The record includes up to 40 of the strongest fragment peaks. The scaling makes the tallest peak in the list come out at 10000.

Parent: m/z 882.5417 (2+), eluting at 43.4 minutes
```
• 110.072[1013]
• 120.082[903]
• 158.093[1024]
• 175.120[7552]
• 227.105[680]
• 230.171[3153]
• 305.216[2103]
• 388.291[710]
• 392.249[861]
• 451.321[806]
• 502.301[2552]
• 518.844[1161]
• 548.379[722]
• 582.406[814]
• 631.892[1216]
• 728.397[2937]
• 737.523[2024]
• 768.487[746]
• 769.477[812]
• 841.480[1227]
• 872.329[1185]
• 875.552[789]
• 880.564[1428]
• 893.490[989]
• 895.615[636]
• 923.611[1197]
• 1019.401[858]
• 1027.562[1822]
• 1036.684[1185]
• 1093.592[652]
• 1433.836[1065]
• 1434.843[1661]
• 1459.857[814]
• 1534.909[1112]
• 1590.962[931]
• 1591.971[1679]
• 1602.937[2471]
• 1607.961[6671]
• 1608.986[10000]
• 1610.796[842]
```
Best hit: (tmtpro)-K(tmtpro)WLPELVDR, probability 99%
PTMs: a TMTpro tag on the N-terminus and a TMTpro tag on K1
Monoisotopic mass: 1763.0591 Da
Protein match: Methylmalonate-semialdehyde/malonate-semialdehyde dehydrogenase [acylating], mitochondrial (Aldh6a1, Q9EQ20)
Position in protein: 331-339
Species: Mus musculus
Observed mass: 1763.069 Da
Annotation: 158.093 -> y(1)-NH3, 175.120 -> y(1), 305.216 -> tag ion, 502.301 -> y(4), 631.892 -> b(5)++, 728.397 -> y(6), 737.523 -> b(1), 841.480 -> y(7), 1027.562 -> y(8), 1036.684 -> b(3)

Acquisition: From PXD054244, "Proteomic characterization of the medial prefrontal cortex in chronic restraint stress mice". Sample organism: Mus musculus. Sample conditions: material: medial prefrontal cortex. Proteolysis was carried out with trypsin. Which instrument? Orbitrap Fusion Lumos.